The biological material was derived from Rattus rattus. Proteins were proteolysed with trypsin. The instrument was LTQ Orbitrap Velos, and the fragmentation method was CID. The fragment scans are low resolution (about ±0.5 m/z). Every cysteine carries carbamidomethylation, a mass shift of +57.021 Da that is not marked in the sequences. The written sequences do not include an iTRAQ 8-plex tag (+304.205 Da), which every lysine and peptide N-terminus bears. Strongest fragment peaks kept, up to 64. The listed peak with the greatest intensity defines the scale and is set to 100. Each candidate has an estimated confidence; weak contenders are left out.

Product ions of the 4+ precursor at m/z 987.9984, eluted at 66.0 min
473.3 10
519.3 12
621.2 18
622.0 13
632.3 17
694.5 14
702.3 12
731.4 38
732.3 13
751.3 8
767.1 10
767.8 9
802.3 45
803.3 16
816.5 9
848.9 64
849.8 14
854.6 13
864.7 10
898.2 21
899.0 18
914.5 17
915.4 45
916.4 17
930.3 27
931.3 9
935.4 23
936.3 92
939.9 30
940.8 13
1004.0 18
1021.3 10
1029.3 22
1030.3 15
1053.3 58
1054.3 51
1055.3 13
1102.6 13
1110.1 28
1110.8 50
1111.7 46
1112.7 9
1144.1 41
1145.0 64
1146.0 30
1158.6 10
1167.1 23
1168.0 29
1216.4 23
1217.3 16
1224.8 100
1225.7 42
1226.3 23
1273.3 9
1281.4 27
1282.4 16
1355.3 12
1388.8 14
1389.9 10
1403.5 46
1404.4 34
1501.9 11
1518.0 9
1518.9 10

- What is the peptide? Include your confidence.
  VDIVAINDPFIDLNYM[Oxidation]VYM[Oxidation]FQYDSTHGK
Conf.: secure, 99%
Competing matches: none found

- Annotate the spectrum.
  848.9 y11++, 1053.3 y14++, 1110.8 y15++, 1167.1 y16++, 1224.8 y17++, 1281.4 y18++, 854.6 y18+++, 1403.5 y20++, 1518.0 y22++, 1144.1 y26+++, 519.3 b2+, 632.3 b3+, 731.4 b4+, 802.3 b5+, 915.4 b6+, 1388.8 b10+, 1501.9 b11+, 1004.0 b15++, 732.3 b4+ isotope, 803.3 b5+ isotope, 916.4 b6+ isotope, 1389.9 b10+ isotope

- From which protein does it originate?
  Glyceraldehyde-3-phosphate dehydrogenase (Gapdh, P04797, Rattus norvegicus), residues 26 to 53 (not unique: other genes encoding it, 5).